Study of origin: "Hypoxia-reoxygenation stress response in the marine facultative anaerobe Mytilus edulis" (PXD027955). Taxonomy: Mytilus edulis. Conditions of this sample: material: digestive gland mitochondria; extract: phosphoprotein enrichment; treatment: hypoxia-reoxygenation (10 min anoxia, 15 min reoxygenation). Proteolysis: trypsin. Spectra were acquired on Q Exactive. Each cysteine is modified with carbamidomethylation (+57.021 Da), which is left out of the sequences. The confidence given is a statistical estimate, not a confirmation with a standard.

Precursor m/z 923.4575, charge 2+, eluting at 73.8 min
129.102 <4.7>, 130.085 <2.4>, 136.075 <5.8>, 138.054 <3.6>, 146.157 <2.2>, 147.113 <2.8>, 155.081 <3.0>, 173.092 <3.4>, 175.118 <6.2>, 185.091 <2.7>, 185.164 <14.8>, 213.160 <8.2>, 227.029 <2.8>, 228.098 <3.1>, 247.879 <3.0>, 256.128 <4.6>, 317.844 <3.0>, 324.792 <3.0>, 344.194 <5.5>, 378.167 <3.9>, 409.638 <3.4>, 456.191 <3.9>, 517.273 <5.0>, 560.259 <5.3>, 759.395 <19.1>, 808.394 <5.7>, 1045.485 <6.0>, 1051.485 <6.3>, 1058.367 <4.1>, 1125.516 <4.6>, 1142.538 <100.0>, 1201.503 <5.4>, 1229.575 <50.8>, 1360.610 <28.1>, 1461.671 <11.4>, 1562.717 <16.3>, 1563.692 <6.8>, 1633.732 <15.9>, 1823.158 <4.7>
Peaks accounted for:
175.12 y1
517.27 y4
759.40 y6
1045.49 y9
1142.54 y10
1229.58 y11
1360.61 y12
1461.67 y13
1562.72 y14
1633.73 y15
213.16 b2
1125.52 y10-17
185.16 a2
155.08 int PG
173.09 int AT
185.09 int SP
Top hit: IVATTMSPGNDIEENVR
Posterior probability: 99%
Alternatives: n/a
Modified residues: none
Calculated monoisotopic mass: 1844.8938 Da
Precursor mass error: +3.6 ppm
Backbone bonds with an ion: 10 of 16
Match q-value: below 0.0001
Source protein: Rab5 (MEDL_33987, A0A8S3SR47)
Species: Mytilus edulis
Precursor neutral mass: 1844.900 Da
Stretches of unproven order: I1-V2, G9-D11, I12-E13, E14-V16